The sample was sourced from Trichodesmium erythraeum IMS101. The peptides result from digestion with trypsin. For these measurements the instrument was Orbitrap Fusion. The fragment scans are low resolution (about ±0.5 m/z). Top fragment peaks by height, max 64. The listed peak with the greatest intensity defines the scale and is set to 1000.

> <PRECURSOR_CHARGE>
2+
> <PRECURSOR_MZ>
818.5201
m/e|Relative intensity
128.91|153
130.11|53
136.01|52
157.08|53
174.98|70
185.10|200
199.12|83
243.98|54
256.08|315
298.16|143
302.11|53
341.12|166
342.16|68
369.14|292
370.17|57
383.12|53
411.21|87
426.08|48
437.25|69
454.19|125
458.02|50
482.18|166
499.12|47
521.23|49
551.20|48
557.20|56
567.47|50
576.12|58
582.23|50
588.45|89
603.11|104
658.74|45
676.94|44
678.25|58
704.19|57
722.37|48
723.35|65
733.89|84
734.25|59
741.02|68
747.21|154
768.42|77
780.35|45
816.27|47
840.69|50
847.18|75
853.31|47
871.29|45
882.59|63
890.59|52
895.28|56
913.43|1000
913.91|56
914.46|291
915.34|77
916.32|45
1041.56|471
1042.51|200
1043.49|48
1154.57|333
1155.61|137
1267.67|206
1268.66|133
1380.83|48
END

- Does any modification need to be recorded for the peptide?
  Negative.

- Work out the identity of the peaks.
  y1 at 174.98, b2 at 185.10, b3 at 256.08, a4 at 341.12, b4 at 369.14, b8++ at 411.21, a5 at 454.19, b5 at 482.18, y10++ at 521.23, y5 at 557.20, a6 at 567.47, b7 at 723.35, y9 at 913.43, y10 at 1041.56, y10 M+1 at 1042.51, y11 at 1154.57, y11 M+1 at 1155.61, y12 at 1267.67, y12 M+1 at 1268.66, y13 at 1380.83

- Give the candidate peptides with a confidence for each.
  ALAILIKPAGMGLLVR (prob. 99%)

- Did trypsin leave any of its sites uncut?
  It has none.

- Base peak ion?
  The m/z 913.43 peak is y9, meaning the last 9 residues (PAGMGLLVR), charge 1+.